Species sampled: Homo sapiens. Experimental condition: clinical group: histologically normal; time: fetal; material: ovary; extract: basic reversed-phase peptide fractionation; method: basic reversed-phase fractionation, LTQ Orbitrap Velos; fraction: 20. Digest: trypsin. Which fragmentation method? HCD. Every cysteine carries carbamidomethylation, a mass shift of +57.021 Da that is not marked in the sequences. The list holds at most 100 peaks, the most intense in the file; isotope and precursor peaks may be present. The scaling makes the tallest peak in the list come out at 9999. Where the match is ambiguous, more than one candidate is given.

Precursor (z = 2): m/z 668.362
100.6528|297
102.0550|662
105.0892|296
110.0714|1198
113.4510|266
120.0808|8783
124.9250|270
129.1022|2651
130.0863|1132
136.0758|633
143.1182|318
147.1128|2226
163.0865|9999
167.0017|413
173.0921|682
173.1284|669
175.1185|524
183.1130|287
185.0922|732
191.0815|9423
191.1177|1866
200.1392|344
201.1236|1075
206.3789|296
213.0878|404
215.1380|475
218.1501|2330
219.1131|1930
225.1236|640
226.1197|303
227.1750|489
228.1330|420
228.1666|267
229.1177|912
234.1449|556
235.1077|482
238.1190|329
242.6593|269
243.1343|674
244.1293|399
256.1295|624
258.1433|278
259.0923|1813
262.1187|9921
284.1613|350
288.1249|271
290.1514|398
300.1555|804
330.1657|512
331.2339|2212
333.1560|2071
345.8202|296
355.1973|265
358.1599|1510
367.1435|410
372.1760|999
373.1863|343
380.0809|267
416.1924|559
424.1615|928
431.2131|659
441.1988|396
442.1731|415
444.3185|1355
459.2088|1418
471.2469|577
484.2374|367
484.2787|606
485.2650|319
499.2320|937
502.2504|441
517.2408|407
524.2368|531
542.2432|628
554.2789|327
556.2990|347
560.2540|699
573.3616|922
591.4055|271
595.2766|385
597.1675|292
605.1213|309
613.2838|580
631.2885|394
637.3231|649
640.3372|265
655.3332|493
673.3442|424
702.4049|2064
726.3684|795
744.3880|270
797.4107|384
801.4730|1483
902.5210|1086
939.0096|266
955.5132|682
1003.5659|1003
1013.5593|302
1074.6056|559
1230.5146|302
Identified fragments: 147.11: y1, 218.15: y2, 331.23: y3, 444.32: y4, 573.36: y5, 702.40: y6, 801.47: y7, 902.52: y8, 1003.57: y9, 1074.61: y10, 191.08: b1, 262.12: b2, 333.16: b3, 129.10: y1-H2O, 130.09: y1-NH3, 200.14: y2-H2O, 201.12: y2-NH3, 416.19: b4-H2O, 517.24: b5-H2O, 163.09: a1, 173.09: internal AT, 215.14: internal EI-CO, 225.12: internal EI-H2O, 226.12: internal AAT-H2O, 227.18: internal IL, 229.12: internal VE, 243.13: internal EI, 244.13: internal AAT, 259.09: internal EE, 330.17: internal TVE, 358.16: internal VEE, 372.18: internal EEI, 431.21: internal TTVE, 459.21: internal TVEE, 471.25: internal VEEI, 102.06: E immonium, 120.08: F immonium
Ranking:
- (+43.01)-FAATTVEEILAK (confidence 99%)
Mods: carbamylation on the N-terminus; Elemental formula: C60H98N14O20; Share of listed intensity explained: 71%; Cleavages seen: 11 of 11; Protein's organism: Homo sapiens; Residues the ladder does not order: none